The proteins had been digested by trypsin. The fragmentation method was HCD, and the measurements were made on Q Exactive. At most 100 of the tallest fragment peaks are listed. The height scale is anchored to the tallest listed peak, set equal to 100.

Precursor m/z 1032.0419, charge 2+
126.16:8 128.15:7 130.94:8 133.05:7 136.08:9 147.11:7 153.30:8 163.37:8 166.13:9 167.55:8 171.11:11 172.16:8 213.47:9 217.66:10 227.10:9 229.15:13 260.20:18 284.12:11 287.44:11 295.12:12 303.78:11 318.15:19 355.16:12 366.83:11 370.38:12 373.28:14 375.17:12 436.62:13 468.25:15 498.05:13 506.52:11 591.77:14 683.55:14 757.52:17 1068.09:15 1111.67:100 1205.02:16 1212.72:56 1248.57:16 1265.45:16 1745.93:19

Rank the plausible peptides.
VAM(ox)GPESYTPQEISALILK
Estimated confidence: 99%

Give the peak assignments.
136.08	immonium Y
147.11	y(1)+
171.11	b(2)+
227.10	internal PE
260.20	y(2)+
284.12	internal GPE
318.15	b(3)+
355.16	internal PQE
373.28	y(3)+
375.17	b(4)+
468.25	internal PQEI
757.52	y(7)+
1111.67	y(10)+
1212.72	y(11)+
1745.93	y(16)+

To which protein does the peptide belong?
Heat-shock protein Hsp70 (THSYN_18600, A0A2K8UBF4), residues 79 to 97.

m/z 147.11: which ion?
That peak, m/z 147.11, is y(1)+: the last residue (K), charge 1+.